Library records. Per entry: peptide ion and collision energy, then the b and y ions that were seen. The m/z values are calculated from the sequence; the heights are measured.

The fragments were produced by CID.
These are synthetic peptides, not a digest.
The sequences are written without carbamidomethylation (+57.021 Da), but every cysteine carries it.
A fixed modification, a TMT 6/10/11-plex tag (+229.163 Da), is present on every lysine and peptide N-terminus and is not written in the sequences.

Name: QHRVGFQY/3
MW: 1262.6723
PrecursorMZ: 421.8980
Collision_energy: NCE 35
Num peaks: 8
182.081 18 y1
248.147 4 b2++
310.140 6 y2
326.198 8 b3++
375.732 3 b4++
404.243 8 b5++
477.777 19 b6++
541.806 100 b7++

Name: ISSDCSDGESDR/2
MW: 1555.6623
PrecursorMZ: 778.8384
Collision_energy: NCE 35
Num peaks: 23
339.638 1 y6++
343.254 11 b1
377.178 15 y3
430.286 6 b2
506.221 2 y4
517.318 3 b3
520.683 1 y9++
563.242 100 y5
564.199 18 y10++
632.345 66 b4
678.269 3 y6
765.301 3 y7
792.376 3 b5
879.408 4 b6
925.332 47 y8
994.435 95 b7
1040.359 3 y9
1051.456 3 b8
1127.391 5 y10
1180.499 21 b9
1214.423 24 y11
1267.531 2 b10
1382.558 25 b11

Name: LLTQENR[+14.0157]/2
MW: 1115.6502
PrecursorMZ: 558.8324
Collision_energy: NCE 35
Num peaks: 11
189.135 18 y1
280.643 1 y4++
303.178 77 y2
343.254 36 b1
432.220 4 y3
456.338 32 b2
661.326 24 y5
685.445 22 b4
774.410 42 y6
814.487 100 b5
928.530 38 b6

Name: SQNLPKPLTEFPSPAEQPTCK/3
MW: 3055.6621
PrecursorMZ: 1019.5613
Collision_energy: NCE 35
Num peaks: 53
317.202 2 b1
367.707 2 y4++
376.276 11 y1
445.261 5 b2
536.306 11 y2
559.304 21 b3
563.853 42 b6++
580.303 19 y8++
612.379 3 b7++
623.819 3 y9++
637.354 6 y3
668.921 16 b8++
672.388 45 b4
719.445 19 b9++
734.407 91 y4
745.879 8 y11++
769.441 18 b5
783.966 100 b10++
810.400 3 y12++
857.501 88 b11++
860.924 3 y13++
862.465 19 y5
906.027 8 b12++
917.466 2 y14++
949.543 62 b13++
965.993 12 y15++
991.508 15 y6
998.069 10 b14++
1033.588 5 b15++
1062.545 5 y7
1098.109 40 b16++
1126.698 17 b6
1144.622 4 y16++
1159.598 45 y8
1162.139 49 b17++
1193.148 34 y17++
1210.665 1 b18++
1246.630 17 y9
1249.690 5 y18++
1261.189 3 b19++
1306.712 8 y19++
1336.835 5 b8
1341.204 3 b20++
1343.683 94 y10
1370.741 5 y20++
1437.883 3 b9
1490.751 21 y11
1566.926 12 b10
1619.794 5 y12
1713.994 23 b11
1720.841 7 y13
1898.079 6 b13
1930.978 8 y15

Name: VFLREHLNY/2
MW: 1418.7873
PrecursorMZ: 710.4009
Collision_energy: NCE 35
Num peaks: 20
296.124 2 y2
329.239 27 b1
373.250 4 b4++
409.208 1 y3
416.209 3 y6++
437.771 7 b5++
476.307 14 b2
506.301 44 b6++
546.267 9 y4
562.843 39 b7++
589.391 12 b3
619.864 100 b8++
675.310 3 y5
745.492 6 b4
831.411 12 y6
874.535 14 b5
944.495 10 y7
1011.594 9 b6
1091.563 44 y8
1124.678 5 b7

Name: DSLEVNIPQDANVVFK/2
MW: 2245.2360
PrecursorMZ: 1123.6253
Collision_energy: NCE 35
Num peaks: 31
345.197 3 b1
376.276 6 y1
432.229 3 b2
523.344 11 y2
545.313 5 b3
622.413 11 y3
623.853 2 y9++
674.356 21 b4
721.481 2 y4
773.424 17 b5
835.524 5 y5
887.467 55 b6
906.561 31 y6
908.014 9 y14++
1000.551 86 b7
1021.588 5 y7
1149.646 1 y8
1225.663 2 b9
1246.699 100 y9
1340.690 16 b10
1359.783 10 y10
1411.727 2 b11
1473.826 14 y11
1525.770 2 b12
1572.895 6 y12
1624.838 3 b13
1701.937 2 y13
1723.906 4 b14
1815.021 1 y14
1870.975 4 b15
1902.053 3 y15

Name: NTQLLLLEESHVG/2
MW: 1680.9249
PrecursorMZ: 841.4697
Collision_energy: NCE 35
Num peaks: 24
312.167 3 y3
344.213 2 b1
399.199 2 y4
442.230 2 y8++
445.261 1 b2
528.241 3 y5
555.314 4 y10++
573.319 4 b3
619.343 2 y11++
657.284 4 y6
669.867 5 y12++
686.403 8 b4
754.420 61 b11++
770.368 6 y7
799.488 16 b5
803.954 100 b12++
883.452 2 y8
912.572 20 b6
996.536 2 y9
1025.656 15 b7
1154.698 10 b8
1283.741 15 b9
1338.726 1 y12
1370.773 19 b10

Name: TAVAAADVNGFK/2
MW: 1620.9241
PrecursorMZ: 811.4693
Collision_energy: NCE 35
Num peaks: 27
331.218 15 b1
376.276 56 y1
402.255 27 b2
454.756 2 y6++
490.274 7 y7++
501.323 34 b3
523.344 10 y2
561.311 5 y9++
572.361 37 b4
580.366 44 y3
610.845 15 y10++
643.398 27 b5
646.364 5 y11++
694.409 22 y4
714.435 37 b6
793.477 100 y5
829.462 54 b7
908.504 24 y6
928.530 22 b8
979.541 27 y7
1042.573 12 b9
1050.578 20 y8
1099.594 7 b10
1121.615 37 y9
1220.684 17 y10
1246.663 17 b11
1291.721 12 y11

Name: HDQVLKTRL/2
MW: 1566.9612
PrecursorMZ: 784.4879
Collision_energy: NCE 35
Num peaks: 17
367.229 14 b1
389.251 5 y3
482.256 100 b2
543.863 60 y7++
590.366 5 b6++
601.377 12 y8++
610.315 14 b3
640.890 5 b7++
709.383 17 b4
718.941 98 b8++
746.509 14 y4
822.467 7 b5
859.593 19 y5
958.661 10 y6
1086.720 88 y7
1179.725 7 b6
1201.747 29 y8